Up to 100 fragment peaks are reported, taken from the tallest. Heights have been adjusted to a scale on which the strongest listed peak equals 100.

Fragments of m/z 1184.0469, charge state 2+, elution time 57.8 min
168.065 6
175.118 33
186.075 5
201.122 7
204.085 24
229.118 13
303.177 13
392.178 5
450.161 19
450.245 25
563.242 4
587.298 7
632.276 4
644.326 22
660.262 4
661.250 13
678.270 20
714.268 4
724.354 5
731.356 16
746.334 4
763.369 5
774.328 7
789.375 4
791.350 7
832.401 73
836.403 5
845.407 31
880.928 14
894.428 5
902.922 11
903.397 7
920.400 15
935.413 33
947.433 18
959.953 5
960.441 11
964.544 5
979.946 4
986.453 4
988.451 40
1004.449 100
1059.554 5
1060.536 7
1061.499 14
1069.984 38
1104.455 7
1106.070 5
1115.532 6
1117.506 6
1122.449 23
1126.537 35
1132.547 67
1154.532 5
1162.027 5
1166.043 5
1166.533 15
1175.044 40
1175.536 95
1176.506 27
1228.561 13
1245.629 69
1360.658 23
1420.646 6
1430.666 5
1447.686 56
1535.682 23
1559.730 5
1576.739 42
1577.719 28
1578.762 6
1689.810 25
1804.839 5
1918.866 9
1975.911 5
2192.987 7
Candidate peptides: {"DLYGNDLESDIKGDTSGHFQR": "very high"}
Intensity explained: 81%; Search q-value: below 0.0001; Protein's organism: Nasonia vitripennis
Fragment annotation: [(175.118, "y1"), (303.177, "y2"), (450.245, "y3"), (587.298, "y4"), (644.326, "y5"), (731.356, "y6"), (832.401, "y7"), (947.433, "y8"), (1004.449, "y9"), (1132.547, "y10"), (1245.629, "y11"), (1360.658, "y12"), (1447.686, "y13"), (724.354, "y13 2+"), (1576.739, "y14"), (1689.810, "y15"), (845.407, "y15 2+"), (1804.839, "y16"), (902.922, "y16 2+"), (1918.866, "y17"), (959.953, "y17 2+"), (1975.911, "y18"), (988.451, "y18 2+"), (1069.984, "y19 2+"), (1126.537, "y20 2+"), (229.118, "b2"), (392.178, "b3"), (563.242, "b5"), (678.270, "b6"), (791.350, "b7"), (920.400, "b8"), (1122.449, "b10"), (1420.646, "b13"), (1535.682, "b14"), (2192.987, "b20"), (986.453, "y9-H2O"), (1115.532, "y10-NH3"), (1430.666, "y13-NH3"), (836.403, "y15-H2O 2+"), (979.946, "y18-NH3 2+"), (1117.506, "y20-H2O 2+"), (660.262, "b6-H2O"), (661.250, "b6-NH3"), (774.328, "b7-NH3"), (1104.455, "b10-H2O"), (201.122, "a2"), (1175.044, "prec-H2O 2+"), (1175.536, "prec-NH3 2+"), (450.161, "internal YGND")]

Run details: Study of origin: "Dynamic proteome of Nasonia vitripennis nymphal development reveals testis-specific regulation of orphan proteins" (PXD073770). Sample source (organism): Nasonia vitripennis. Cleaved with trypsin. Recorded on Q Exactive HF.